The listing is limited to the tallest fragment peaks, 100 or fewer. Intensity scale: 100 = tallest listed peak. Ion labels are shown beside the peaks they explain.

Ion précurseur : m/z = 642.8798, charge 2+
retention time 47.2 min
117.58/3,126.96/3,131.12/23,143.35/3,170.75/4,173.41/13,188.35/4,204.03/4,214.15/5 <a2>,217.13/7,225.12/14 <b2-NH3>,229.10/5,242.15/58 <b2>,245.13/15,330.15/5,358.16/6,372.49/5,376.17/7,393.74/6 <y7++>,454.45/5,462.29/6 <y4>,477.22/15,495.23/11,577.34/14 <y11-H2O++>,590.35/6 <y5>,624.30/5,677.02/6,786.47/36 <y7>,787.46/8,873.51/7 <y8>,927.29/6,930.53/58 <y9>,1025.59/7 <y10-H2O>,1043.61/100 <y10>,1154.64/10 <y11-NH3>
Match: LQLGSPVQLTTK
Confidence: 0.99
Modified residues: none
Formula: C57H101N15O18
Calculated mass: 1283.7449 Da
Error: +0.1 ppm
Share of listed intensity explained: 67%
Bonds covered: 6 of 11
Source protein: Uncharacterized protein (FEAC_28420, A0A0D8FT56)
Taxon: Ferrimicrobium acidiphilum
Precursor neutral mass: 1283.745 Da
Residues the ladder does not order: L1-Q2, P6-V7, L9-K12

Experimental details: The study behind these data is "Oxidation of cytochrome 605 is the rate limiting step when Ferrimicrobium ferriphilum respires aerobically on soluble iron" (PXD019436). Origin (species): Ferrimicrobium acidiphilum DSM 19497. The digesting enzyme was trypsin. Fragment spectra were generated by HCD and measured on Orbitrap Fusion.